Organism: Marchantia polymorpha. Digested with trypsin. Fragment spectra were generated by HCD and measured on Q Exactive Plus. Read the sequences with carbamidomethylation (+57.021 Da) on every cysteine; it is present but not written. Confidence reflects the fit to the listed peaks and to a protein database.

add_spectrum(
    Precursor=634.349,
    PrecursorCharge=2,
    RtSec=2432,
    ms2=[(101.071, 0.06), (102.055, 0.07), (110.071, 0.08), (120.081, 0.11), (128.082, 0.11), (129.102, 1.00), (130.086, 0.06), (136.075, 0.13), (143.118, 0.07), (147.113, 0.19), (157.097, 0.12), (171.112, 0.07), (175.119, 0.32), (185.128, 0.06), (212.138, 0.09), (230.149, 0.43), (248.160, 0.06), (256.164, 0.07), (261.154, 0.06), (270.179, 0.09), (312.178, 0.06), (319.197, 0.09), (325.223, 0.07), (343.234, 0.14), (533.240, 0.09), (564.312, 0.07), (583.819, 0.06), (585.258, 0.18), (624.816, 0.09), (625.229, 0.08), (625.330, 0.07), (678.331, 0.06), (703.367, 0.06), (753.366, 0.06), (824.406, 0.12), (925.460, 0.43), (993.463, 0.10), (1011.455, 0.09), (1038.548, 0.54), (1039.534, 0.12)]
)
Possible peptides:
1) TKITYNLDATK | very high
Molecular formula: C56H94N14O19
Cleavages seen: 7 of 10
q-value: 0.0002
Protein's organism: Marchantia polymorpha
Observed mass: 1266.683 Da
Fragment ions: 147.113 is y1; 248.160 is y2; 319.197 is y3; 824.406 is y7; 925.460 is y8; 1038.548 is y9; 583.819 is y10++; 230.149 is b2; 343.234 is b3; 129.102 is y1-H2O; 130.086 is y1-NH3; 212.138 is b2-H2O; 325.223 is b3-H2O; 703.367 is b6-H2O; 136.075 is immonium Y